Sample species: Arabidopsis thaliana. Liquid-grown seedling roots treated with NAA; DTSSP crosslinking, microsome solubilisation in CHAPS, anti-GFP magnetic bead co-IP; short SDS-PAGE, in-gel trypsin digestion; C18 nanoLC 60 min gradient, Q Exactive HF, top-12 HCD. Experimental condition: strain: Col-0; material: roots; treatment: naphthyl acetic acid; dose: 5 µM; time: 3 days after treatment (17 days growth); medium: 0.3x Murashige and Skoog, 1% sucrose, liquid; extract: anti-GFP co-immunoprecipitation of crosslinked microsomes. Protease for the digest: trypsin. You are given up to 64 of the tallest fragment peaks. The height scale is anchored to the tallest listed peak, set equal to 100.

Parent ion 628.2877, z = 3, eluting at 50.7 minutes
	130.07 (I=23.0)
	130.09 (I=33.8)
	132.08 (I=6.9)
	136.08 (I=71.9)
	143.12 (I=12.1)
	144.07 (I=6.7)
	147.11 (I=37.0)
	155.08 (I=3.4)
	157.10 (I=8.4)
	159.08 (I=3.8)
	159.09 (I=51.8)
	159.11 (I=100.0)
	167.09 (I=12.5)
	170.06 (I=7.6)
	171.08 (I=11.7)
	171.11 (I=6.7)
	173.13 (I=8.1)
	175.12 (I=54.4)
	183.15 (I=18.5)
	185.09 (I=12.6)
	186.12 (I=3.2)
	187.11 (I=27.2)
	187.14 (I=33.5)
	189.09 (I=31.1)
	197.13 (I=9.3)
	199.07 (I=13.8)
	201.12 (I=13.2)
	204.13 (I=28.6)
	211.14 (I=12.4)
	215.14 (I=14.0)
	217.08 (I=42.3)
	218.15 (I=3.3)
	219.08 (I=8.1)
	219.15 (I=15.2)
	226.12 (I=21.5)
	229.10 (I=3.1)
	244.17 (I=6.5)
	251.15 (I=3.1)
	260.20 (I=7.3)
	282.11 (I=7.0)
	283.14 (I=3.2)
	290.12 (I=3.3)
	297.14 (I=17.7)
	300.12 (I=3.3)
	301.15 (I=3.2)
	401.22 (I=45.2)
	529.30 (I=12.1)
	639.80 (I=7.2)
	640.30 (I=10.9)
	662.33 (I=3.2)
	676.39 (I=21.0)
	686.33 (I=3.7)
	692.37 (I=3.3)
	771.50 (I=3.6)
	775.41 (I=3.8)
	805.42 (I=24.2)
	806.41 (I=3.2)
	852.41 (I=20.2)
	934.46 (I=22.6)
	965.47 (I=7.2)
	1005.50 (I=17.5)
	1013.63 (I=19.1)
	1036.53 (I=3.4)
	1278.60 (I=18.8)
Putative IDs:
- DTTTWGTDAEEFKPER [99%]
Elemental formula: C81H119N21O31
Calculated mass: 1881.8381 Da
Mass error: +1.7 ppm
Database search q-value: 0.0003
Precursor neutral mass: 1881.841 Da
Fragment matches: 159.09 immonium W; 175.12 y1; 189.09 a2; 199.07 b2-H2O; 217.08 b2; 300.12 b3-H2O; 401.22 y3; 639.80 y11++; 640.30 y11++ isotope; 805.42 y6; 934.46 y7; 1005.50 y8; 1278.60 y11
Looks chimeric with: M[+15.9949]AALC[+57.0215]AFEVAR [z=2] - 219.08 b2; 290.12 b3; 692.37 y6; 852.41 y7; 1036.53 y9